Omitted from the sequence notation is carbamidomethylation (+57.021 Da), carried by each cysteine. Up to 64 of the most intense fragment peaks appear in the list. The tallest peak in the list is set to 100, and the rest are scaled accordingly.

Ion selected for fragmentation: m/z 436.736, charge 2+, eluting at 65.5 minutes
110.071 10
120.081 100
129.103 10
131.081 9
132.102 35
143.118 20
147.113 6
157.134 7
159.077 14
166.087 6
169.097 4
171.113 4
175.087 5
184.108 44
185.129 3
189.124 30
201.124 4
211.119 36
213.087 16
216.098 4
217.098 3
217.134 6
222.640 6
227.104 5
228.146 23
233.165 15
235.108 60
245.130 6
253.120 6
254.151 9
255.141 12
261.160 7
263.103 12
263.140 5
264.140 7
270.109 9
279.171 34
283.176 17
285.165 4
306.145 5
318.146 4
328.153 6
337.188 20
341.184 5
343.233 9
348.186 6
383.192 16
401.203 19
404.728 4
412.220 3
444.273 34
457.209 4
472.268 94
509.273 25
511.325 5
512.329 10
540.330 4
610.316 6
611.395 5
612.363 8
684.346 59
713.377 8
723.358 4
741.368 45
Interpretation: ARPFPDGL
Posterior probability: 98%
Close rivals: n/a
Modified residues: none | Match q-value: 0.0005 | Protein: Elongation factor 2b (eef2b, Q6P3J5) | Organism: Danio rerio | Peptide ends: one end was not made by the enzyme | Order not shown by the fragments: A1-R2, P3-F4
Annotation: {"immonium F": 120.08, "y1": 132.10, "y2-H2O": 171.11, "y2": 189.12, "b2-NH3": 211.12, "int PD": 213.09, "int PF-CO": 217.13, "b2": 228.15, "int PF": 245.13, "int PDG": 270.11, "b5²⁺": 285.17, "y4-H2O": 383.19, "y4": 401.20, "a4": 444.27, "int PFPD": 457.21, "b4": 472.27, "b6": 684.35, "a7": 713.38, "b7-H2O": 723.36, "b7": 741.37}

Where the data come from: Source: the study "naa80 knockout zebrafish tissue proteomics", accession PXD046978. The material is from Danio rerio. Sample details: material: gut; genotype: wild type. Proteolysis: trypsin. Run on Orbitrap Exploris 480, fragmented with HCD.